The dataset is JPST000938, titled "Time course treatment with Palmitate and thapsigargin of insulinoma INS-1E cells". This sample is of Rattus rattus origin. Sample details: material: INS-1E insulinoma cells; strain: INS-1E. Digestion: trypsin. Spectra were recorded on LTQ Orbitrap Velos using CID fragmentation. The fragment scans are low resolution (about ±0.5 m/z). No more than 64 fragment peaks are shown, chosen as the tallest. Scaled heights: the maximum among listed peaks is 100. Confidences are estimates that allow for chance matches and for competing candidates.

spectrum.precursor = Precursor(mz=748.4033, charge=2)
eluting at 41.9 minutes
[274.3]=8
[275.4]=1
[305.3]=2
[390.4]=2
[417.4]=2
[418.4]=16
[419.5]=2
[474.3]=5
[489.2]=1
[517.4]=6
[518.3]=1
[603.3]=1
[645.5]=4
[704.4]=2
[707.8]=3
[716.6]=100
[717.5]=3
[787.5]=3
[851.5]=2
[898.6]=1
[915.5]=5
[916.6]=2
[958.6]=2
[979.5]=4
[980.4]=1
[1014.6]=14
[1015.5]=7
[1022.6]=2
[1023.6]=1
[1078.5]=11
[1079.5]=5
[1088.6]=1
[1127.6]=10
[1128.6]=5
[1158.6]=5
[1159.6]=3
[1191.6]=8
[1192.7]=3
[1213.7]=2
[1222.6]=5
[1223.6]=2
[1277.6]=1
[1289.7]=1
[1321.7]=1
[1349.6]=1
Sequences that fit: {"(+304.21)-IVQM(+15.99)TEAEVR": "very high"}
Monoisotopic mass: 1494.8019 Da | Precursor mass error: -6.6 ppm | Intensity explained: 29% | Backbone bonds with an ion: 7 of 9 | Precursor neutral mass: 1494.792 Da | Residues the ladder does not order: T5-E6, A7-E8
Peak assignments: 274.3: y2, 390.4: a1, 418.4: b1, 419.5: b1 iso1, 474.3: y4, 517.4: b2, 518.3: b2 iso1, 645.5: b3, 704.4: y6, 979.5: y8, 980.4: y8 iso1, 1022.6: b6, 1023.6: b6 iso1, 1078.5: y9, 1079.5: y9 iso1, 1222.6: b8, 1223.6: b8 iso1, 1321.7: b9